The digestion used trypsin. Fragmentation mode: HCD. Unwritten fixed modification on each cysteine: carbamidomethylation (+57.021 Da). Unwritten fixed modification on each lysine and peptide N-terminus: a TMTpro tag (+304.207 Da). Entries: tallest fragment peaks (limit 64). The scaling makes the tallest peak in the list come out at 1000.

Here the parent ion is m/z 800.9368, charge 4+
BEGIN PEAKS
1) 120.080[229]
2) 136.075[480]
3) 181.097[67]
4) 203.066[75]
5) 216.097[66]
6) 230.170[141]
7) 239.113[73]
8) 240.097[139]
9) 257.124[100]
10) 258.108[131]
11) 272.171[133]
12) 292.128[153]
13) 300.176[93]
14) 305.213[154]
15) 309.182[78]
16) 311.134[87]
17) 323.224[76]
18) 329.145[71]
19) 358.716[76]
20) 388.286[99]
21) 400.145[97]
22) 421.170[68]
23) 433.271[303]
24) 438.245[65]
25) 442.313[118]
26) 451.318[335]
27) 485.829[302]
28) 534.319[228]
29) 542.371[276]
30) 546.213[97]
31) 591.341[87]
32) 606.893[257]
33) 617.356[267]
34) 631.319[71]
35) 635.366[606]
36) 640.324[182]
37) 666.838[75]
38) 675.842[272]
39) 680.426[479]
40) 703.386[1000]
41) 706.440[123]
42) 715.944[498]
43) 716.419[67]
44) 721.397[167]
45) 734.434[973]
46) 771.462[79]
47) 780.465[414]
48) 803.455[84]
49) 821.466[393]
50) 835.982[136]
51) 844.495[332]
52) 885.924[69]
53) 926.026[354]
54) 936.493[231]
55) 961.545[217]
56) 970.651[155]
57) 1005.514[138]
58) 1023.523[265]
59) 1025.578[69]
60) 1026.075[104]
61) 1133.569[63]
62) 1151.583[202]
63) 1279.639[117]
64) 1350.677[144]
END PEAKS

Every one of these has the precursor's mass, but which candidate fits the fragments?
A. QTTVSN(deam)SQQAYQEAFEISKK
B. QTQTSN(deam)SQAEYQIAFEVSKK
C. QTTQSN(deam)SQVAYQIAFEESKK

Answer: A
Matched ions (b and y): 23 for A, 6 for B and 13 for C.

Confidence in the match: 0.99
Assignments:
  734.434 b4
  635.366 b3
  715.944 y7²⁺
  136.075 Y immonium
  680.426 y6²⁺
  780.465 y8²⁺
  821.466 b5
  926.026 y10²⁺
  451.318 y1
  844.495 y9²⁺
  433.271 b1
  485.829 y3²⁺
  542.371 y4²⁺
  617.356 b3-H2O
  1023.523 b7
  606.893 y5²⁺
  936.493 b6
  120.080 F immonium
  534.319 b2
  961.545 y11²⁺
  1151.583 b8
  970.651 y3
  305.213 cleaved tag
  292.128 YQ internal
  1350.677 b10
  240.097 QE-H2O internal
  1005.514 b7-H2O
  835.982 y9-NH3²⁺
  258.108 QE internal
  706.440 a4
  442.313 y2²⁺
  1279.639 b9
  1026.075 y12²⁺ 13C
  257.124 QQ internal
  311.134 QEA-H2O internal
  803.455 b5-H2O
  771.462 y8-H2O²⁺
  203.066 SN(deam) internal
  329.145 QEA internal
  1025.578 y12²⁺
  421.170 YQE internal
  716.419 b4-H2O
  216.097 SQ internal
  1133.569 b8-H2O